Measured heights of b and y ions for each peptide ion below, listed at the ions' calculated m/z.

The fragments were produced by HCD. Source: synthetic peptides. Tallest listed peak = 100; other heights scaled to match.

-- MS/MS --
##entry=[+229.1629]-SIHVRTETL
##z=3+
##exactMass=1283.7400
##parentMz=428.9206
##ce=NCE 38
|peak_mz|I|Annotation|
|:---|:---|:---|
|132.102|42|y1|
|233.150|10|y2|
|284.176|28|b3 2+|
|317.202|62|b1|
|333.710|4|b4 2+|
|411.761|17|b5 2+|
|428.238|2|y7 2+|
|430.286|100|b2|
|462.285|9|b6 2+|
|526.806|72|b7 2+|
|567.345|28|b3|
|577.330|7|b8 2+|
|619.341|15|y5|
|666.414|8|b4|
|718.409|25|y6|
|855.468|3|y7|
|968.552|4|y8|

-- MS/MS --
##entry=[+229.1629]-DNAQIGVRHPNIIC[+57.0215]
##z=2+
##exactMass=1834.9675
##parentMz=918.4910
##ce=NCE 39
|peak_mz|I|Annotation|
|:---|:---|:---|
|179.048|30|y1|
|292.133|15|y2|
|345.197|97|b1|
|459.240|42|b2|
|530.277|44|b3|
|542.309|41|b8 2+|
|610.839|11|b9 2+|
|616.312|16|y5|
|658.336|100|b4|
|716.386|77|b11 2+|
|753.371|9|y6|
|771.420|40|b5|
|772.928|20|b12 2+|
|828.441|41|b6|
|829.470|15|b13 2+|
|909.472|12|y7|
|927.510|28|b7|
|1065.562|17|y9|
|1083.611|11|b8|
|1178.646|8|y10|
|1377.742|6|y12|
|1491.785|18|y13|

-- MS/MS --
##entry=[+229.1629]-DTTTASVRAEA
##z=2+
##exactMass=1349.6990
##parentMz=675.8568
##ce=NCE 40
|peak_mz|I|Annotation|
|:---|:---|:---|
|219.098|9|y2|
|345.197|99|b1|
|446.245|49|b2|
|531.293|50|b8 2+|
|545.304|18|y5|
|547.292|33|b3|
|631.333|41|b10 2+|
|632.336|32|y6|
|648.340|52|b4|
|703.373|17|y7|
|719.377|70|b5|
|804.421|22|y8|
|806.409|100|b6|
|905.478|54|b7|
|1006.516|92|y10|

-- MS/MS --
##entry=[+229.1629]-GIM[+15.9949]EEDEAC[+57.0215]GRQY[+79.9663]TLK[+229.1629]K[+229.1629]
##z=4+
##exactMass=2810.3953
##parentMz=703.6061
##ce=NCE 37
|peak_mz|I|Annotation|
|:---|:---|:---|
|287.192|85|b1|
|367.270|23|y2 2+|
|376.276|100|y1|
|400.276|91|b2|
|423.812|25|y3 2+|
|474.336|32|y4 2+|
|492.290|15|y7 3+|
|511.297|17|y8 3+|
|547.311|29|b3|
|564.640|18|y9 3+|
|588.320|50|y10 3+|
|595.851|32|y5 2+|
|631.334|57|y11 3+|
|659.880|13|y6 2+|
|669.676|20|y12 3+|
|676.354|40|b4|
|712.690|8|y13 3+|
|733.534|10|y2|
|805.396|10|b5|
|846.457|7|y9 2+|
|881.976|12|y10 2+|
|920.423|23|b6|
|1218.571|12|b16 2+|

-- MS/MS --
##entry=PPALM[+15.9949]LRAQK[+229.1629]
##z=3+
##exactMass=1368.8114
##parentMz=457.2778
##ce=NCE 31
|peak_mz|I|Annotation|
|:---|:---|:---|
|195.113|2|b2|
|266.150|1|b3|
|366.240|1|y4 2+|
|376.276|5|y1|
|422.782|6|y5 2+|
|496.300|7|y6 2+|
|504.334|2|y2|
|552.842|23|y7 2+|
|575.371|5|y3|
|588.360|48|y8 2+|
|636.887|100|y9 2+|

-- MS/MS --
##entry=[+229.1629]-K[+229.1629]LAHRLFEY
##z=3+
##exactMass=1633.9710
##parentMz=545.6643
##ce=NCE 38
|peak_mz|I|Annotation|
|:---|:---|:---|
|182.081|100|y1|
|294.218|88|b1 2+|
|311.124|6|y2|
|350.760|56|b2 2+|
|386.278|88|b3 2+|
|454.808|81|b4 2+|
|532.858|16|b5 2+|
|587.428|9|b1|
|727.377|16|y5|
|864.436|31|y6|
|935.473|31|y7|
|1048.557|38|y8|